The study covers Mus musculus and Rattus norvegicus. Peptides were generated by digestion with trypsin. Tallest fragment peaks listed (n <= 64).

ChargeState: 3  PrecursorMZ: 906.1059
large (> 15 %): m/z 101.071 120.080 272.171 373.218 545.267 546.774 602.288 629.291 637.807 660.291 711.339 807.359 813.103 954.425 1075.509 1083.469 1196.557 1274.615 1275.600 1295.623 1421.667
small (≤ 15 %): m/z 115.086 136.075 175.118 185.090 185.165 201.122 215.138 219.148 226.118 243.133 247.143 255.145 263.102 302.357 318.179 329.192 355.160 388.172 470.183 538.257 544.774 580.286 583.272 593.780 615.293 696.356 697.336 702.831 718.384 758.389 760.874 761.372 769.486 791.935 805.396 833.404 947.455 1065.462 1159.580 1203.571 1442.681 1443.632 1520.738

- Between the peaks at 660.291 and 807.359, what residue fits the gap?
  Observed difference: 147.068. Matching residue: phenylalanine (F). Residue mass: 147.068.

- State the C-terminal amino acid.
  That is arginine (R).

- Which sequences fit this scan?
  1) DPQELLHNQQAFVIEFFDGDTPR, 99%

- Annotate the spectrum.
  {"101.07": "imm Q", "120.08": "imm F", "175.12": "y1", "185.09": "a2", "215.14": "EL-CO internal", "219.15": "FV-CO internal", "226.12": "PQ internal", "243.13": "EL internal", "247.14": "FV internal", "255.15": "y2-NH3", "263.10": "FD internal", "272.17": "y2", "318.18": "AFV internal", "355.16": "PQE internal", "373.22": "y3", "470.18": "b4", "538.26": "b9(2+)", "545.27": "y5", "583.27": "b5", "593.78": "b10-NH3(2+)", "602.29": "b10(2+)", "629.29": "b11-NH3(2+)", "637.81": "b11(2+)", "660.29": "y6", "696.36": "b6", "702.83": "b12-NH3(2+)", "711.34": "b12(2+)", "718.38": "PQELLH internal", "760.87": "b13(2+)", "761.37": "b13(2+) 13C", "807.36": "y7", "833.40": "b7", "947.46": "b8", "954.43": "y8", "1065.46": "y9-H2O", "1075.51": "b9", "1083.47": "y9", "1196.56": "y10", "1203.57": "b10", "1274.62": "b11", "1275.60": "b11 13C", "1295.62": "y11", "1421.67": "b12", "1442.68": "y12", "1520.74": "b13"}

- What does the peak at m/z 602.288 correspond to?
  What appears at m/z 602.288 is b10(2+), namely the first 10 residues (DPQELLHNQQ), charge 2+.

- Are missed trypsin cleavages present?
  None present.